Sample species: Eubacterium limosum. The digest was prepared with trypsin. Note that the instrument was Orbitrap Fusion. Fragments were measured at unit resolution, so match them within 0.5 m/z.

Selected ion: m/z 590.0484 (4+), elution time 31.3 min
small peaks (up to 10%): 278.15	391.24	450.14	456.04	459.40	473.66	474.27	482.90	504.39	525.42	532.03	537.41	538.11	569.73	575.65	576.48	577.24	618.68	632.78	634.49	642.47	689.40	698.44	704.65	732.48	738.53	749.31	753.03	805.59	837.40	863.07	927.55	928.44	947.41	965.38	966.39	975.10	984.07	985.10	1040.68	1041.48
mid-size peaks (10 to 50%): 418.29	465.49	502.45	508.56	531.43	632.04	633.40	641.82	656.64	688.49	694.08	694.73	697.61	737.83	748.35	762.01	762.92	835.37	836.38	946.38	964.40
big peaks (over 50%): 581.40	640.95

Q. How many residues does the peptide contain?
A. Its length is 20 residues.

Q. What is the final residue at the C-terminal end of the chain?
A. Lysine [K].

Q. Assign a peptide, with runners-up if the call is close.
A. EVFDKEPHANLLESDELLMK - firm

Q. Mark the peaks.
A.
278.15: y2
391.24: y3
418.29: y7^2+
465.49: b12^3+
482.90: y8^2+ or b8-18^2+
504.39: y4
508.56: b13^3+
537.41: y14^3+ or b14^3+
633.40: y5
634.49: y5 isotope
640.95: b11^2+
688.49: y12^2+ or b12-18^2+
694.08: b18^3+
697.61: b12^2+
748.35: y6 or b6
762.01: b13^2+
835.37: y7
836.38: y7 isotope
863.07: b15^2+
927.55: b16^2+
946.38: y8-18
964.40: y8
984.07: b17^2+
1040.68: b18^2+

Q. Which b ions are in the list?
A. b11, b12, b13, b15, b16, b17 and b18.